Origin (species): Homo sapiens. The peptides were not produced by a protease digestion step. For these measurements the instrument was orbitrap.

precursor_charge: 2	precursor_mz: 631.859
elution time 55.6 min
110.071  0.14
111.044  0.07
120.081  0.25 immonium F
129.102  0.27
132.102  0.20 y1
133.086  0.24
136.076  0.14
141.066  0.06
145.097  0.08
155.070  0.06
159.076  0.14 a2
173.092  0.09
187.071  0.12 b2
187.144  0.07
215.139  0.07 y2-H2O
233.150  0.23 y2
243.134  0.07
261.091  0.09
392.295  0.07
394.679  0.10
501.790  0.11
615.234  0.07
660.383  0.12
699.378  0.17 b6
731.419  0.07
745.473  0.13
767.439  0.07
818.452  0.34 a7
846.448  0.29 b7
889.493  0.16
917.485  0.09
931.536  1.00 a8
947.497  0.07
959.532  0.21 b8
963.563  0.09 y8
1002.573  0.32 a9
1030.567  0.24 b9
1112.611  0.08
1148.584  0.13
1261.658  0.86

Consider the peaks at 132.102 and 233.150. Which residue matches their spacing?
The spacing of 101.048 matches threonine (T), whose residue mass is 101.048.

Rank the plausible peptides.
1. GEIKRDFIATL (prob. 0.99)

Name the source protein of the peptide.
Microtubule-associated protein 4 (MAP4, P27816), residues 19 to 29.

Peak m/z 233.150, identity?
m/z 233.150, ion y2, the last 2 residues (TL), charge 1+.